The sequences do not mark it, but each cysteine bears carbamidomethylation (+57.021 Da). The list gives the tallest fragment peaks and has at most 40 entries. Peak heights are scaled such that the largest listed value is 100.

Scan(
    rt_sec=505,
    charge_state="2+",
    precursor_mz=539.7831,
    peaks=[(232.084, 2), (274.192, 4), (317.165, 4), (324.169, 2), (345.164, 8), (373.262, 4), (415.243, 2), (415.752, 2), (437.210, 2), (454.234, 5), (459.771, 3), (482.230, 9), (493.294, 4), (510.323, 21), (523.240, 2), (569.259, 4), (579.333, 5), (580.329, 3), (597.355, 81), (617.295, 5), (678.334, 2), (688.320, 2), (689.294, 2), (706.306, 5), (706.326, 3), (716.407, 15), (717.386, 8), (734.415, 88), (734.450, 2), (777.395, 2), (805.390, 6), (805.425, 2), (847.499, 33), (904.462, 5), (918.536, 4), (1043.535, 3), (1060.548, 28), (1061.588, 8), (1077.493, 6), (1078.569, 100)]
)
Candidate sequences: {"CAIHSHVVR": 0.99}
PTMs: only the fixed ones
Molecular formula: C45H75N17O12S
Precursor mass error: +1.4 ppm
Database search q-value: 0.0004
Precursor neutral mass: 1077.552 Da
Stretches of unproven order: none
Peak annotations: y2+ = 274.192, a3+ = 317.165, SHV internal = 324.169, b3+ = 345.164, y3+ = 373.262, y7-H2O++ = 415.243, y8++ = 459.771, b4+ = 482.230, y4-NH3+ = 493.294, y4+ = 510.323, b5+ = 569.259, y5-NH3+ = 580.329, y5+ = 597.355, b6+ = 706.326, y6-H2O+ = 716.407, y6-NH3+ = 717.386, y6+ = 734.415, a7+ = 777.395, b7+ = 805.390, y7+ = 847.499, b8+ = 904.462, y8+ = 918.536, precursor+ = 1078.569

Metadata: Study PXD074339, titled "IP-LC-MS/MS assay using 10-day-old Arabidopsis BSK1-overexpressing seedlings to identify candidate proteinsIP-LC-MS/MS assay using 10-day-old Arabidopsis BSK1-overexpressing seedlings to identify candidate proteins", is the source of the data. This sample is of Arabidopsis thaliana origin. Conditions of this sample: material: seedlings; time: 10 days; extract: anti-GFP immunoprecipitation. Protease: trypsin. Precursors were fragmented using CID; instrument: timsTOF Pro.